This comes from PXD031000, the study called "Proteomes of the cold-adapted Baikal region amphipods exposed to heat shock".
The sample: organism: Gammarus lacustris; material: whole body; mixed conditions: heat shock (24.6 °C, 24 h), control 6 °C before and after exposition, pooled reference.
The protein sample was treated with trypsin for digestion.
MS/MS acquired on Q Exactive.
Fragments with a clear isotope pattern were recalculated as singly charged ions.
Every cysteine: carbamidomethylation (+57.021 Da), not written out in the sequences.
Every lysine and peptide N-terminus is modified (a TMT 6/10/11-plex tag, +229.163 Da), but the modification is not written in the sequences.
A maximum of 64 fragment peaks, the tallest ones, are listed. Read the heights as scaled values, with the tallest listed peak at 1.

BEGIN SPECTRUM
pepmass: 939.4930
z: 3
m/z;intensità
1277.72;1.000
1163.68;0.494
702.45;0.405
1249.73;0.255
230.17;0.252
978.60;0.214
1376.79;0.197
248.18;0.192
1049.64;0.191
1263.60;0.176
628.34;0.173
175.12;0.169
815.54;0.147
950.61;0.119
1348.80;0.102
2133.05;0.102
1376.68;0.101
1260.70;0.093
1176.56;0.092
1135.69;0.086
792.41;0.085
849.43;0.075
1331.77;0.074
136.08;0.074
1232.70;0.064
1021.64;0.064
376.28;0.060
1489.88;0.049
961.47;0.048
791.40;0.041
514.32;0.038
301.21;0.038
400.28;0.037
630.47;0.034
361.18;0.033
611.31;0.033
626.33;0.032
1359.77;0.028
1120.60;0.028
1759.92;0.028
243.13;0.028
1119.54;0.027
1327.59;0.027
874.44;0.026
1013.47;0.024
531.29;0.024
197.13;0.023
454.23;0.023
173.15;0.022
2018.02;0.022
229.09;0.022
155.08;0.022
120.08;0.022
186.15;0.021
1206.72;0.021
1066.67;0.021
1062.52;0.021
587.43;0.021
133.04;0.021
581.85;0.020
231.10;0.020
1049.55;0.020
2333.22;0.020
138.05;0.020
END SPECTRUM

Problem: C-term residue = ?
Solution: Arginine, i.e. R.

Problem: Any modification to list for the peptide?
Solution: Yep: oxidation on M15.

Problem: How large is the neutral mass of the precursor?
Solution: Using (m/z − 1.00728) × 3, the mass is 2815.457 Da.

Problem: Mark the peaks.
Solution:
mz,ion
175.12,y(1)
361.18,y(3)
531.29,y(5)
628.34,y(6)
791.40,y(7)
1327.59,y(13)
587.43,b(1)
702.45,b(2)
815.54,b(3)
978.60,b(4)
1049.64,b(5)
1163.68,b(6)
1277.72,b(7)
1376.79,b(8)
1489.88,b(9)
611.31,y(6)-NH3
874.44,y(8)-CH4SO
1062.52,y(10)-CH4SO
1119.54,y(11)-CH4SO
1176.56,y(12)-CH4SO
1263.60,y(13)-CH4SO
1376.68,y(14)-CH4SO
1260.70,b(7)-NH3
1359.77,b(8)-NH3
950.61,a(4)
1021.64,a(5)
1135.69,a(6)
1249.73,a(7)
1348.80,a(8)
155.08,internal-PG
229.09,internal-NN
454.23,internal-PGIAD
136.08,imm(Y)
230.17,intact tag

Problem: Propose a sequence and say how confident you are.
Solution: KDLYANNVLSGGSTM[+15.9949]YPGIADR - near certain